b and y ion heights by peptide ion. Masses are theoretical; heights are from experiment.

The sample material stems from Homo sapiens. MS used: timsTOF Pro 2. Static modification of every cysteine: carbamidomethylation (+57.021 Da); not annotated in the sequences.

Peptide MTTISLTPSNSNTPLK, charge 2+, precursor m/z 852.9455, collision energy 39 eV
[233.095, 0.654] = b2
[334.143, 0.422] = b3
[447.227, 0.327] = b4
[572.340, 0.262] = y5
[748.391, 0.366] = b7
[773.415, 0.562] = y7
[845.444, 0.430] = b8
[860.447, 0.363] = y8
[957.500, 1.000] = y9
[1046.519, 0.304] = b10
[1058.548, 0.363] = y10
[1133.551, 0.131] = b11
[1171.632, 0.201] = y11
[1258.664, 0.369] = y12

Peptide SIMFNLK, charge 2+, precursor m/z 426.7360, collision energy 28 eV
[260.197, 0.141] = y2
[332.164, 0.102] = b3
[374.240, 0.220] = y3
[521.308, 0.393] = y4
[652.349, 1.000] = y5
[765.433, 0.178] = y6

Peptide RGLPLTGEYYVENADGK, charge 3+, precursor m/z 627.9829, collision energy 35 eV
[319.161, 0.426] = y3
[319.703, 0.740] = b6++
[327.214, 0.323] = b3
[390.198, 0.722] = y4
[504.241, 0.390] = y5
[537.351, 0.731] = b5
[633.284, 0.538] = y6
[638.398, 0.318] = b6
[689.854, 0.650] = b12++
[695.420, 1.000] = b7
[732.352, 0.489] = y7
[778.367, 0.350] = y14++
[824.462, 0.390] = b8
[895.416, 0.650] = y8
[987.526, 0.395] = b9
[1150.589, 0.269] = b10
[1244.543, 0.413] = y11

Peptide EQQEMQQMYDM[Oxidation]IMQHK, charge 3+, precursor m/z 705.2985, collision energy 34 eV
[258.108, 0.371] = b2
[284.172, 0.385] = y2
[412.230, 0.422] = y3
[459.712, 0.312] = y7++
[515.210, 0.572] = b4
[541.244, 1.000] = y8++
[543.271, 0.462] = y4
[606.764, 0.405] = y9++
[646.250, 0.402] = b5
[656.355, 0.382] = y5
[670.793, 0.940] = y10++
[734.823, 0.476] = y11++
[774.309, 0.255] = b6
[800.343, 0.405] = y12++
[803.390, 0.417] = y6
[864.864, 0.606] = y13++
[902.367, 0.507] = b7
[918.417, 0.244] = y7
[928.894, 0.422] = y14++
[984.391, 0.351] = b15++
[1081.480, 0.453] = y8
[1212.521, 0.227] = y9

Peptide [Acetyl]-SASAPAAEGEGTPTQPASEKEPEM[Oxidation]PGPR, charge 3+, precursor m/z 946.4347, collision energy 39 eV
[359.156, 1.000] = b4
[426.246, 0.795] = y4
[456.209, 0.947] = b5
[464.713, 0.716] = y8++
[527.246, 0.679] = b6
[573.281, 0.790] = y5
[598.283, 0.579] = b7
[636.798, 0.663] = y11++
[720.843, 0.453] = y13++
[727.326, 0.395] = b8
[799.377, 0.684] = y7
[883.923, 0.453] = y16++
[913.390, 0.663] = b10
[934.446, 0.926] = y17++
[962.957, 0.542] = y18++
[1055.989, 0.384] = y20++
[1056.514, 0.721] = y9
[1071.459, 0.521] = b12
[1120.510, 0.826] = y21++
[1156.029, 0.558] = y22++
[1240.074, 0.932] = y24++

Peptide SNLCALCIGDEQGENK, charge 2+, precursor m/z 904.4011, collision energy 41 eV
[202.082, 0.051] = b2
[261.156, 0.027] = y2
[315.166, 0.164] = b3
[390.198, 0.090] = y3
[447.220, 0.089] = y4
[475.197, 0.188] = b4
[546.234, 0.400] = b5
[575.278, 0.220] = y5
[659.318, 0.475] = b6
[704.321, 0.184] = y6
[819.348, 0.365] = y7
[819.349, 0.305] = b7
[876.369, 1.000] = y8
[932.433, 0.235] = b8
[989.453, 0.430] = y9
[989.454, 0.324] = b9
[1104.481, 0.047] = b10
[1149.484, 0.379] = y10
[1233.524, 0.044] = b11
[1262.568, 0.185] = y11
[1333.605, 0.077] = y12
[1361.582, 0.058] = b12
[1418.604, 0.038] = b13
[1493.636, 0.053] = y13
[1547.646, 0.067] = b14
[1606.720, 0.031] = y14
[1661.689, 0.027] = b15

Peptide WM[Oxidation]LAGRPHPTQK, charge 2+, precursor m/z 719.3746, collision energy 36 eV
[473.272, 0.886] = y4
[575.265, 0.909] = b5
[731.366, 0.143] = b6
[965.477, 0.554] = b8
[1104.627, 1.000] = y10
[1163.578, 0.840] = b10

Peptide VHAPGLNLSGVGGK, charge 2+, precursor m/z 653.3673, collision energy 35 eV
[237.135, 0.617] = b2
[261.156, 0.529] = y3
[308.172, 0.832] = b3
[417.246, 0.720] = y5
[504.278, 0.494] = y6
[617.362, 0.809] = y7
[731.405, 0.533] = y8
[802.457, 0.448] = b8
[844.489, 0.490] = y9
[889.489, 0.567] = b9
[901.510, 0.418] = y10
[946.510, 0.176] = b10
[998.563, 1.000] = y11
[1045.579, 0.341] = b11
[1069.600, 0.877] = y12
[1159.622, 0.433] = b13

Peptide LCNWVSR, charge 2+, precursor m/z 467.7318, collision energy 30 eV
[262.151, 0.866] = y2
[274.122, 0.702] = b2
[361.219, 0.446] = y3
[547.299, 0.841] = y4
[661.342, 1.000] = y5
[673.313, 0.304] = b5
[760.345, 0.170] = b6
[821.372, 0.727] = y6

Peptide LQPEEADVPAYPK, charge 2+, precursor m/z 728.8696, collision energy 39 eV
[242.150, 0.579] = b2
[244.166, 0.463] = y2
[407.229, 0.382] = y3
[468.245, 0.237] = b4
[478.266, 0.388] = y4
[575.319, 1.000] = y5
[597.288, 0.239] = b5
[668.325, 0.173] = b6
[674.387, 0.371] = y6
[783.352, 0.182] = b7
[789.414, 0.333] = y7
[860.451, 0.397] = y8
[882.420, 0.250] = b8
[989.494, 0.548] = y9
[1118.536, 0.134] = y10
[1213.573, 0.164] = b11
[1215.589, 0.744] = y11

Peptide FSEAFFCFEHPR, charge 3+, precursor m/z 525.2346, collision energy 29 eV
[272.172, 0.688] = y2
[409.231, 0.284] = y3
[423.190, 0.670] = y6++
[435.187, 0.243] = b4
[496.724, 0.702] = y7++
[570.258, 0.885] = y8++
[605.777, 0.427] = y9++
[670.298, 0.661] = y10++
[685.342, 1.000] = y5
[845.372, 0.413] = y6
[992.441, 0.193] = y7
[1139.509, 0.128] = y8

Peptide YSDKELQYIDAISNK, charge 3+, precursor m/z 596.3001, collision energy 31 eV
[348.188, 0.570] = y3
[461.272, 0.839] = y4
[532.309, 1.000] = y5
[647.336, 0.419] = y6
[647.338, 0.575] = y11++
[736.351, 0.559] = b6
[760.420, 0.688] = y7
[864.410, 0.516] = b7

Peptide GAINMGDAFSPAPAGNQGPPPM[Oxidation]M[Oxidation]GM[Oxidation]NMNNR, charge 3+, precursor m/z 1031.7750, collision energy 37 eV
[289.162, 0.693] = y2
[403.205, 0.338] = y3
[487.233, 0.444] = b5
[648.288, 0.653] = y5
[659.282, 0.476] = b7
[730.319, 0.164] = b8
[795.324, 0.596] = y6
[852.345, 0.769] = y7
[877.387, 1.000] = b9
[964.419, 0.262] = b10
[981.408, 0.649] = y18++
[1065.453, 0.502] = y20++
[1108.969, 0.569] = y21++
[1182.503, 0.658] = y22++

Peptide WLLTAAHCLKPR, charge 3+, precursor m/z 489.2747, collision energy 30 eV
[272.172, 0.667] = y2
[300.171, 0.695] = b2
[400.267, 0.390] = y3
[405.724, 0.595] = y6++
[441.242, 0.724] = y7++
[513.351, 0.819] = y4
[527.285, 1.000] = y9++
[583.827, 0.557] = y10++
[640.369, 0.619] = y11++
[656.377, 0.448] = b6
[673.381, 0.405] = y5
[793.436, 0.452] = b7
[810.440, 0.333] = y6
[881.477, 0.333] = y7
[952.515, 0.638] = y8
[1053.562, 0.319] = y9